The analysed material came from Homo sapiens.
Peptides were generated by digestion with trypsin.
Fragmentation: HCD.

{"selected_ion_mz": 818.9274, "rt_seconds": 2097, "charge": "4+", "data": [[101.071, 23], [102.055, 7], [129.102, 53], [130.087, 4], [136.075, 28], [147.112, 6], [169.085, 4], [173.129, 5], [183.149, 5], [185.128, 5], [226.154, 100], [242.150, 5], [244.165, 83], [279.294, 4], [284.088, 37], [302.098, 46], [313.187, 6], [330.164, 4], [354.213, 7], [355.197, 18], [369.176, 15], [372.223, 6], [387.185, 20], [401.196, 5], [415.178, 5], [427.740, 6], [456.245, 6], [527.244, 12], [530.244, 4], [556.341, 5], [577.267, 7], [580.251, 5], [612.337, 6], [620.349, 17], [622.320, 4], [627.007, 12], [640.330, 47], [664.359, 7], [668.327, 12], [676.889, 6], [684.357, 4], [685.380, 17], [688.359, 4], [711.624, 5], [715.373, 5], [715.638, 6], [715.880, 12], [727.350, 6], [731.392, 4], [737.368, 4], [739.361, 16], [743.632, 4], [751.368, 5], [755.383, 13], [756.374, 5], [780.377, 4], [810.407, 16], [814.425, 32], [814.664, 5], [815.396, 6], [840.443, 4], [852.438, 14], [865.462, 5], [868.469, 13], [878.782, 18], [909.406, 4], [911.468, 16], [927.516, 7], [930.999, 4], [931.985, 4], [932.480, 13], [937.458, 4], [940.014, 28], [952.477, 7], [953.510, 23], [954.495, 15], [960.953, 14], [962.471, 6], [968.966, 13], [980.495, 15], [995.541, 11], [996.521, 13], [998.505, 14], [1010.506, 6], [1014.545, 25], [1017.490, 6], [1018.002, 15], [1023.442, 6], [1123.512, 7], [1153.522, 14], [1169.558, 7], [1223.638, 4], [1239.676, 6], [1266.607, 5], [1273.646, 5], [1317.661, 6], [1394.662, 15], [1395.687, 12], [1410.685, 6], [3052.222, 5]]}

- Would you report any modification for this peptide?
  Negative.

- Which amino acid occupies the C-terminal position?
  K (lysine).

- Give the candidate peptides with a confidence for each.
  EGDIPKSPEEAIQPKEGDIPKSLEEAIQPK 99%

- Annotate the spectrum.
  101.071: Q immonium, 102.055: a1, 129.102: y1-H2O, 130.087: y1-NH3, 147.112: y1, 185.128: int AI, 226.154: y2-H2O, 242.150: int IQ, 244.165: y2, 284.088: b3-H2O, 302.098: b3, 330.164: int SLE, 354.213: y3-H2O, 355.197: y3-NH3, 372.223: y3, 387.185: a4, 415.178: b4, 527.244: int PKEGD, 556.341: y5, 577.267: b11^2, 620.349: y11^2, 622.320: b6-H2O, 627.007: y17^3, 640.330: b6, 676.889: y12^2, 685.380: y6, 727.350: b7, 737.368: b14-H2O^2, 810.407: b15^2, 814.425: y7, 814.664: p-NH3^4, 927.516: y8, 930.999: y17-H2O^2, 940.014: y17^2, 953.510: y26^3, 960.953: b18^2, 995.541: y18-NH3^2, 996.521: y9-H2O, 1010.506: b28^3, 1014.545: y9, 1017.490: b19^2, 1153.522: b11, 1239.676: y11, 1266.607: b12, 1273.646: y23^2, 1394.662: b13